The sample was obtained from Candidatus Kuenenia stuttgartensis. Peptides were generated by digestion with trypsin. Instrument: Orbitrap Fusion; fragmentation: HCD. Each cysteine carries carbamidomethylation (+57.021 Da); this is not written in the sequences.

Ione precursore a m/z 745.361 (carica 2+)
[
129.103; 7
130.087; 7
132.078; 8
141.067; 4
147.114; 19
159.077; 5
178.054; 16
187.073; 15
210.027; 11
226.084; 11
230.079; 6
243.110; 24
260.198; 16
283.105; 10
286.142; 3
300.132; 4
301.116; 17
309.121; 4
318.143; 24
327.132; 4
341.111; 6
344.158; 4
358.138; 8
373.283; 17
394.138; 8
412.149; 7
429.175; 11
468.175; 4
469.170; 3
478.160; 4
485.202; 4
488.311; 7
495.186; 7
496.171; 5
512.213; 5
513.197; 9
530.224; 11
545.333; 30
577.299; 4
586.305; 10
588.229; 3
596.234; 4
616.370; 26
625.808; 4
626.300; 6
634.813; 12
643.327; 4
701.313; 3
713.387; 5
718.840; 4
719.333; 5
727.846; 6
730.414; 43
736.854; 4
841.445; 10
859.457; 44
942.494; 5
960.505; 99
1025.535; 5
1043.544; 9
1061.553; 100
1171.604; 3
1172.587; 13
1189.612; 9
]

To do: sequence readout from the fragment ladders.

Precursor (2+) at m/z 745.361: neutral mass 1488.707 Da.

y series | from C-terminus | start H2O + H+ (19.018):
y1 147.114: +128.096 = K
y2 260.198: +113.084 = L/I
y3 373.283: +113.085 = L/I
y4 488.311: +115.028 = D
y5 545.333: +57.022 = G
y6 616.370: +71.037 = A
y7 730.414: +114.044 = N
y8 859.457: +129.043 = E
y9 960.505: +101.048 = T
y10 1061.553: +101.048 = T
y11 1189.612: +128.059 = Q
Last y ion to MH+: 300.10 = maybe H + Y, or N + W; order not shown

b ladder from the N-terminus, baseline proton = 1.007:
b ion 187.073: +186.066 = maybe W, or A + D, or E + G; order not shown
b ion 301.116: +114.043 = N
b ion 429.175: +128.059 = Q
b ion 530.224: +101.049 = T

That gives [186.066 Da]NQTTENAGDLLK; these steps do not settle the rest. Read L as L or I.

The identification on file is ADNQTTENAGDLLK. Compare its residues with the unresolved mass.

186.066 = AD (calculated 186.064)
Its calculated mass is 1488.706 Da, and the precursor gives 1488.707.

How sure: 99%
Fragment matches:
147.11: y1
260.20: y2
373.28: y3
488.31: y4
545.33: y5
616.37: y6
730.41: y7
859.46: y8
960.51: y9
1061.55: y10
1189.61: y11
187.07: b2
301.12: b3
429.18: b4
530.22: b5
129.10: y1-H2O
130.09: y1-NH3
713.39: y7-NH3
841.45: y8-H2O
942.49: y9-H2O
1043.54: y10-H2O
1171.60: y11-H2O
1172.59: y11-NH3
586.31: y11-H2O^2+
643.33: y12-H2O^2+
283.11: b3-H2O
412.15: b4-NH3
512.21: b5-H2O
513.20: b5-NH3
159.08: a2
736.85: precursor-NH3^2+
230.08: int. DN
243.11: int. NQ
286.14: int. GDL
344.16: int. NQT
358.14: int. DNQ